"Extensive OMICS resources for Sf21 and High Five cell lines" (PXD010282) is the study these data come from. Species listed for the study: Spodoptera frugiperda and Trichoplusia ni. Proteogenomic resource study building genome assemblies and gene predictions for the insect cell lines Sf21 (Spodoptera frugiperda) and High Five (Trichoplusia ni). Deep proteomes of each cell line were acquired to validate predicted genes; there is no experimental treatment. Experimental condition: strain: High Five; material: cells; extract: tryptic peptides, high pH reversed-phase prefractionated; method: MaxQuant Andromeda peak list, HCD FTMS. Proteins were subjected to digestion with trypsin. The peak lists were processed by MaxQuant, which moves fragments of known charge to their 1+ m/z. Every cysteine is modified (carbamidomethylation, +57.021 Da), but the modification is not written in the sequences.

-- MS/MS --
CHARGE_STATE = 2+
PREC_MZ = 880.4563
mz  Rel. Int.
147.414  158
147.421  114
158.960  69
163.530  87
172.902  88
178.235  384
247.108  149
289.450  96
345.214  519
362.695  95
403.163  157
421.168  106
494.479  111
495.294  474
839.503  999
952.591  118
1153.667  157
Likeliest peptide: EYQWNSIPIGQVPTK [good, 90%]
Molecular formula: C81H122N20O24
Monoisotopic mass: 1758.8941 Da
Error: +2.3 ppm
Intensity explained: 65%
Bonds covered: 5 of 14
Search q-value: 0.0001
Protein: Uncharacterized protein LOC113503378 (LOC113503378, A0A7E5WK63)
Organism: Trichoplusia ni
Stretches of unproven order: E1-Q3, N5-S6, P8-V12, P13-K15
Peaks accounted for:
345.214  y3
403.163  b3-H2O
421.168  b3
495.294  int. PIGQV
839.503  y8
952.591  y9
1153.667  y11